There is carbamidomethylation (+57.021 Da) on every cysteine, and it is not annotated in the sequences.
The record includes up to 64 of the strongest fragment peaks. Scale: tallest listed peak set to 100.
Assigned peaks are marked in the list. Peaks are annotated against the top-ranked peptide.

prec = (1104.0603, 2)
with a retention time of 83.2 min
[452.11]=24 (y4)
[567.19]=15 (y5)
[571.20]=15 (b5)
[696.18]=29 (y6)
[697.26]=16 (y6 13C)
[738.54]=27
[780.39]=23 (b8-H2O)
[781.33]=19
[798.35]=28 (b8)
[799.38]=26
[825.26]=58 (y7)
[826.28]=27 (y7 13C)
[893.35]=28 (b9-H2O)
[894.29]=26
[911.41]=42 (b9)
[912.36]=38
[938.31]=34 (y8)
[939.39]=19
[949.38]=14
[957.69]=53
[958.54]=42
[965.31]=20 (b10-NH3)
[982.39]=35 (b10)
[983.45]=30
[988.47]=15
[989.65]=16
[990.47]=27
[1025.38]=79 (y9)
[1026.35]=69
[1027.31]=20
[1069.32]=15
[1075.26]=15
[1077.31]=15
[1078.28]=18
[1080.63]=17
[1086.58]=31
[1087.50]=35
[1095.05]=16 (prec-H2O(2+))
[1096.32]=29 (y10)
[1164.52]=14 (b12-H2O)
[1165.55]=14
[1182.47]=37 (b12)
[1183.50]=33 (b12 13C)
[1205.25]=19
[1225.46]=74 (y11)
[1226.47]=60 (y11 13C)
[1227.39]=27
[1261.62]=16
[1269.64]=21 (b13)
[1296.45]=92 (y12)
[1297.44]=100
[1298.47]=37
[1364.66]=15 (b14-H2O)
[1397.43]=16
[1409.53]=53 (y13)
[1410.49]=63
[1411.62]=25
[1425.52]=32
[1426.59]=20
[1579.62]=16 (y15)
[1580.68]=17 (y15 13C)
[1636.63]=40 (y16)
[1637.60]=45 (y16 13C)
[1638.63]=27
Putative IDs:
1) LDTQLGGLLAEASLEEDFTGK (prob. 0.99)
Modifications: none
Molecular formula: C96H155N23O36
Error: +2.5 ppm
Share of listed intensity explained: 51%
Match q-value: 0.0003
Neutral mass: 2206.106 Da
Stretches of unproven order: L1-L5, G7-L8, F18-K21

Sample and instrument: Cleavage enzyme: trypsin. Fragment ions were generated by CID. Fragment m/z values are accurate only to about 0.5.